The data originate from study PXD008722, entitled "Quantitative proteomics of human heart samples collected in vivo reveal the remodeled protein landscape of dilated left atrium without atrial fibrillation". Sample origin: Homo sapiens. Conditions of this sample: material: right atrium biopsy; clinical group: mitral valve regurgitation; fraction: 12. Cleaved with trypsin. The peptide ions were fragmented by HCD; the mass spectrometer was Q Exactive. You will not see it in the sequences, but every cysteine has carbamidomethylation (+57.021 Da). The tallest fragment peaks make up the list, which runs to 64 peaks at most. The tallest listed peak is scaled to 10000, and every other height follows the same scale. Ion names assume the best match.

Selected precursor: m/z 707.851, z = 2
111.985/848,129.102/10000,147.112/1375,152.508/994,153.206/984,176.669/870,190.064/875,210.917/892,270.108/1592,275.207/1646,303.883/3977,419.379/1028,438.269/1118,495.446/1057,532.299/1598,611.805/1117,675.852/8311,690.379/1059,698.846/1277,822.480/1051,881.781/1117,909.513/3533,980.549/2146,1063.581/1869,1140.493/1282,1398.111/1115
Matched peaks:
147.112 y1 +K
275.207 y2 +K
438.269 y3 +Y
822.480 y6 +QKQ
909.513 y7 +S
980.549 y8 +A
1140.493 b10
129.102 y1-18
1063.581 y9-64
270.108 b3-18
675.852 parent-64(2+)
698.846 parent-18(2+)
Best candidate: ASEM[+15.9949]ASQKQYKK
Estimated confidence: firm
Other possibilities: -
Theoretical neutral mass: 1413.6922 Da | Intensity explained: 67% | Observed mass: 1413.687 Da